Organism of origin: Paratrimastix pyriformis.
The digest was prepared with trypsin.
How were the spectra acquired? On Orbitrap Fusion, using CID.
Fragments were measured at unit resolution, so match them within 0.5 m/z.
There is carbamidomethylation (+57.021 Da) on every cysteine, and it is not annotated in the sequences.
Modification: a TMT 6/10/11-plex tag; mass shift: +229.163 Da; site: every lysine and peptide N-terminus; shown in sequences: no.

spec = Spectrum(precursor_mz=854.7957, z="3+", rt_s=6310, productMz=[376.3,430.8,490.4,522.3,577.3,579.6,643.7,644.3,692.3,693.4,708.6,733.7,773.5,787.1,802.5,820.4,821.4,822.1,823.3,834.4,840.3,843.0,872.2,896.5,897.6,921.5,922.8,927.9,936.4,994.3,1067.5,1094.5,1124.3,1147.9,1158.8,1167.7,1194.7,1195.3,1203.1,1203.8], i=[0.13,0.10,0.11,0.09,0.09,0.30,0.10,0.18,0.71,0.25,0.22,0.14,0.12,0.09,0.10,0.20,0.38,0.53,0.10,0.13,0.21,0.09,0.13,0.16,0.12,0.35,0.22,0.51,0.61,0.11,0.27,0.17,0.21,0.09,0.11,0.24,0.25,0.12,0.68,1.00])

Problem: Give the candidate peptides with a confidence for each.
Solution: SIFDQTPEEENFYKK
ID confidence: 0.99
Runners-up: none close

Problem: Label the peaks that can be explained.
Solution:
- 376.3: y1
- 733.7: y2
- 896.5: y3
- 522.3: y4(2+)
- 579.6: y5(2+)
- 708.6: y7(2+)
- 821.4: y9(2+)
- 872.2: y10(2+)
- 936.4: y11(2+)
- 1067.5: y13(2+)
- 577.3: b3
- 692.3: b4
- 820.4: b5
- 921.5: b6
- 1094.5: b14(2+)
- 802.5: b5-18
- 693.4: b4 M+1

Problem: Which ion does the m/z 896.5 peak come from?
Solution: m/z 896.5 represents y3, namely the last 3 residues (YKK), charge 1+.